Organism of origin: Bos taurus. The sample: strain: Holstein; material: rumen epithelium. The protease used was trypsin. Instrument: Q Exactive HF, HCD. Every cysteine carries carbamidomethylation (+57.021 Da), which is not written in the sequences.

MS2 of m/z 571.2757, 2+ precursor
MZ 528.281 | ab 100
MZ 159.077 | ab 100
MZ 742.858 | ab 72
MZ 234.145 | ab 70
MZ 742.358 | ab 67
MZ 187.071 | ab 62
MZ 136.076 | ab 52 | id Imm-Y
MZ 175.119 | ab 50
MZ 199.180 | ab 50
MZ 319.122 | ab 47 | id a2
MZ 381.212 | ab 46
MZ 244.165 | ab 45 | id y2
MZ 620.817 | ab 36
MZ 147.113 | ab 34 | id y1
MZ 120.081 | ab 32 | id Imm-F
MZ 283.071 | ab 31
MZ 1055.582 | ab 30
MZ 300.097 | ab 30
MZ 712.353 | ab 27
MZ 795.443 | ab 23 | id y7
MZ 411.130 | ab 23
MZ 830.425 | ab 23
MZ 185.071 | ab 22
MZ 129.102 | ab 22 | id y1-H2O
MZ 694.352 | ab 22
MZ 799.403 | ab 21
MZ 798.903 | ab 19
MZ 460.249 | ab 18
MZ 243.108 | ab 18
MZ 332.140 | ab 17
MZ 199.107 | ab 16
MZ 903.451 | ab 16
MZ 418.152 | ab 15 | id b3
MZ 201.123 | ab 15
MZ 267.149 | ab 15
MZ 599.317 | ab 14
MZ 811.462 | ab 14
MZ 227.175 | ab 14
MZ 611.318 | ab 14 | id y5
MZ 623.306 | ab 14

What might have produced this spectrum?
* CWALGFYPK (prob. 0.99)

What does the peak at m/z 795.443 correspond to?
m/z 795.443 represents y7, namely the last 7 residues (ALGFYPK), charge 1+.

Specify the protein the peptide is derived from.
MHC class I antigen (4221.1, O77973), residues 227 to 235 (not unique: other genes encoding it, 17).

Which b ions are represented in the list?
b3.